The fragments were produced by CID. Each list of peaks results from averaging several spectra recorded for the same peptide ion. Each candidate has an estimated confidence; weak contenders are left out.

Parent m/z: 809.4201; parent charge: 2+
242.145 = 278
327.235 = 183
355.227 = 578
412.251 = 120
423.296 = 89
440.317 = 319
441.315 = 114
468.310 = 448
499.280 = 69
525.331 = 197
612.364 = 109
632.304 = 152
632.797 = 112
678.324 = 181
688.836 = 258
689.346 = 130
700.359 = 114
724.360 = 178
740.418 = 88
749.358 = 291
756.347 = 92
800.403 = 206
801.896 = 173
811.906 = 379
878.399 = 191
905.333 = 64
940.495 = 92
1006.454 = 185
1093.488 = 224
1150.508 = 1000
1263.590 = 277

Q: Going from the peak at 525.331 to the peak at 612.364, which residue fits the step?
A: The gap comes to 87.033. The residue that fits is serine (S), residue mass 87.032.

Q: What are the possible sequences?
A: GLALLGSQEASDTEVK (almost certain, 99%)

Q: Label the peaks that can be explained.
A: y6+ = 678.324, y7+ = 749.358, y8+ = 878.399, y9+ = 1006.454, y10+ = 1093.488, y11+ = 1150.508, y12+ = 1263.590, y12++ = 632.304, y13++ = 688.836, y14++ = 724.360, b3+ = 242.145, b4+ = 355.227, b5+ = 468.310, b6+ = 525.331, b7+ = 612.364, b8+ = 740.418, b10+ = 940.495, a4+ = 327.235, a5+ = 440.317, prec-H2O++ = 800.403, a5+ iso1 = 441.315, y12++ iso1 = 632.797, y13++ iso1 = 689.346